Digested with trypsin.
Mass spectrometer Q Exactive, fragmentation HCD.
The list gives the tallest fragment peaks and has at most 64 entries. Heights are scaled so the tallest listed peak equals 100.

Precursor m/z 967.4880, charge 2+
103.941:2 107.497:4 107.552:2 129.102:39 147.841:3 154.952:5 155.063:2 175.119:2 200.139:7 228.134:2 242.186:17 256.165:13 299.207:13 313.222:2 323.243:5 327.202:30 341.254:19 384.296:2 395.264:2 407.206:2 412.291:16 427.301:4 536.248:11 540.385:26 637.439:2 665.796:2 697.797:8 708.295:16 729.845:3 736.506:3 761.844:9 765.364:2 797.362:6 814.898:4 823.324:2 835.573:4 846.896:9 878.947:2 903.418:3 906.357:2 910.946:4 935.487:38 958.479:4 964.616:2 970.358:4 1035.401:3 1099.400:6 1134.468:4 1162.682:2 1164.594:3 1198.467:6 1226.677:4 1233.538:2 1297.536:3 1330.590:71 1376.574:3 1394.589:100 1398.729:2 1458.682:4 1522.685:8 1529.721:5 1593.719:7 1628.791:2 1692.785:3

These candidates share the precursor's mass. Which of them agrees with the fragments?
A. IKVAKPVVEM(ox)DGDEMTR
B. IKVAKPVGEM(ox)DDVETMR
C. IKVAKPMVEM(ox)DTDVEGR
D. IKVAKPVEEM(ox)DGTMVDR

The peptide is IKVAKPVVEM(ox)DGDEMTR (A). Matched b and y ions stand at 28 for A, 23 for B, 16 for C and 18 for D.

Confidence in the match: secure, 99%
Fragment ions:
1394.59: y12+
1330.59: y12-CH4SO+
935.49: parent-CH4SO++
540.39: b5+
341.25: b3+
242.19: b2+
708.30: y6+
412.29: b4+
299.21: internal-KVA
536.25: y4+
846.90: y15++
761.84: y13++
1522.69: y13+
697.80: y12++
200.14: internal-AK
1593.72: y14+
1198.47: y10+
1099.40: y9+
797.36: y14++
323.24: b3-H2O+
1529.72: y14-CH4SO+
958.48: parent-H2O++
910.95: y16++
427.30: internal-KVAK
814.90: y15-CH4SO++
835.57: b8+
1458.68: y13-CH4SO+
1134.47: y10-CH4SO+
970.36: y8+
1226.68: b11+
1035.40: y9-CH4SO+
1376.57: y12-H2O+
736.51: b7+
1297.54: y11+
729.85: y13-CH4SO++
1692.79: y15+
906.36: y8-CH4SO+
878.95: y16-CH4SO++
384.30: a4+
1398.73: b13+
407.21: y3+
175.12: y1+
823.32: y7+
964.62: b9+
1233.54: y11-CH4SO+
665.80: y12-CH4SO++
1628.79: y15-CH4SO+
765.36: y14-CH4SO++
637.44: b6+
395.26: b4-NH3+
1162.68: b11-CH4SO+